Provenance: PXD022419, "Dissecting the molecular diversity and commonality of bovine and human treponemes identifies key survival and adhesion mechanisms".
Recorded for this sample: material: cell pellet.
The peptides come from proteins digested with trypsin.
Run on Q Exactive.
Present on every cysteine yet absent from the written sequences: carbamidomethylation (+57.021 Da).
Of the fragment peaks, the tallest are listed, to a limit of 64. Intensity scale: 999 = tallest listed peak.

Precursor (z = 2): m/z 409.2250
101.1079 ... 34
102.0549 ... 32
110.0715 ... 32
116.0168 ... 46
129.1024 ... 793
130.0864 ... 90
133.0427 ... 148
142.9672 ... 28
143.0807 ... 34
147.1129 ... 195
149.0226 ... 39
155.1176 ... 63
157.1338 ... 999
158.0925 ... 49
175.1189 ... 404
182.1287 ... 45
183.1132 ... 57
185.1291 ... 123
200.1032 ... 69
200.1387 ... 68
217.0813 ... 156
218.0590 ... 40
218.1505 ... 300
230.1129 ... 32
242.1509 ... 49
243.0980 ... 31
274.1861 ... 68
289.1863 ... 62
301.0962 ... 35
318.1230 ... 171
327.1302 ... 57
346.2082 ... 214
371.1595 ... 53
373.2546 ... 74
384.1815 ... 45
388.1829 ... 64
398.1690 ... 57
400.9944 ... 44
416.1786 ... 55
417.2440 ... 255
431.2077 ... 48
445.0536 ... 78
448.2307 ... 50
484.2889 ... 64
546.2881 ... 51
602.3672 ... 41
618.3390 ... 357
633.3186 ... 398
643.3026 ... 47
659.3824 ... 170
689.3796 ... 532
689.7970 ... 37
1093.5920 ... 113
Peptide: ALSEAGAAK (secure, 99%)
Error: +1.6 ppm
Backbone bonds with an ion: 7 of 8
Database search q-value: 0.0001
Source protein: Glucose-6-phosphate isomerase (pgi, A0A0B7H033)
Residues: 26-34
Neutral mass: 816.435 Da
Peaks accounted for: 147.1129 [y1]; 218.1505 [y2]; 289.1863 [y3]; 346.2082 [y4]; 417.2440 [y5]; 546.2881 [y6]; 633.3186 [y7]; 185.1291 [b2]; 129.1024 [y1-H2O]; 130.0864 [y1-NH3]; 200.1387 [y2-H2O]; 157.1338 [a2]; 200.1032 [int AGA]; 101.1079 [immonium K]; 102.0549 [immonium E]